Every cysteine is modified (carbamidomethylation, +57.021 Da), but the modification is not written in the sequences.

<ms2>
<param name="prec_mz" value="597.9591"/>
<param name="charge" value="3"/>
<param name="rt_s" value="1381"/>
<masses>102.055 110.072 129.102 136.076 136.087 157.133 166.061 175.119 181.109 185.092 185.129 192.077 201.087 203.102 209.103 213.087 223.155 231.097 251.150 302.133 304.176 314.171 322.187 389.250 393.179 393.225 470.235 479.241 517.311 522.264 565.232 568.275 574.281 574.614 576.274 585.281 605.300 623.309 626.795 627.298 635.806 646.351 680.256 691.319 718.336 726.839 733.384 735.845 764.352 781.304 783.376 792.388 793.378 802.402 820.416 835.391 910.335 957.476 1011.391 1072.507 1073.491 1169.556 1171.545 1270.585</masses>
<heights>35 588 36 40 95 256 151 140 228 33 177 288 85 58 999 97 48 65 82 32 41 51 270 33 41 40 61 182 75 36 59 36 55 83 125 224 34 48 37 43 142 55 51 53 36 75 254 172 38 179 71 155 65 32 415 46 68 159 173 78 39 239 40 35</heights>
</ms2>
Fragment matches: Imm-E 102.06 | Imm-H 110.07 | y(1) 175.12 | a(2) 181.11 | internal-PD-CO 185.09 | internal-AE 201.09 | internal-ET-CO 203.10 | b(2) 209.10 | internal-PD 213.09 | internal-HL-CO 223.16 | internal-ET 231.10 | internal-HL 251.15 | internal-AET 302.13 | b(3)-H2O 304.18 | internal-LAE 314.17 | b(3) 322.19 | y(3) 389.25 | b(4) 393.23 | y(8)-H2O++ 470.24 | y(8)++ 479.24 | y(4) 517.31 | b(5) 522.26 | y(15)+++ 574.28 | y(15)+++ iso1 574.61 | y(10)-H2O++ 576.27 | y(10)++ 585.28 | b(6)-H2O 605.30 | b(6) 623.31 | y(11)-H2O++ 626.80 | y(11)-NH3++ 627.30 | y(11)++ 635.81 | y(5) 646.35 | y(12)-H2O++ 691.32 | y(13)-H2O++ 726.84 | y(6) 733.38 | y(13)++ 735.85 | y(14)-H2O++ 783.38 | y(14)++ 792.39 | y(7)-H2O 802.40 | y(7) 820.42 | b(8) 835.39 | y(8) 957.48 | y(9) 1072.51 | y(10) 1169.56
Peptide: AHLAETPDHSSEQTLR
How sure: near certain
Modifications: none
Calculated monoisotopic mass: 1790.8547 Da
Precursor mass error: +0.4 ppm
Intensity explained: 76%
Bonds covered: 14 of 15
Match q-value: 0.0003
Observed mass: 1790.855 Da
Order taken from the database: T14-L15
Another precursor seems to contribute: ALTETDGDMDK [z=2] - b(2) 185.13 | y(3) 393.18 | y(5) 565.23 | y(6) 680.26 | y(7) 781.30 | y(9) 1011.39

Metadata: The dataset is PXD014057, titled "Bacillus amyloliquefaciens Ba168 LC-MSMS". In terms of species, the sample is from Bacillus amyloliquefaciens. Sample details: strain: Ba168 (CGMCC 6462); material: culture supernatant proteins; medium: inorganic nitrogen medium (glucose, ammonium sulfate); time: 72 h; extract: ammonium sulfate precipitate, tryptic digest. Digestion of the proteins employed trypsin. The data come from Q Exactive.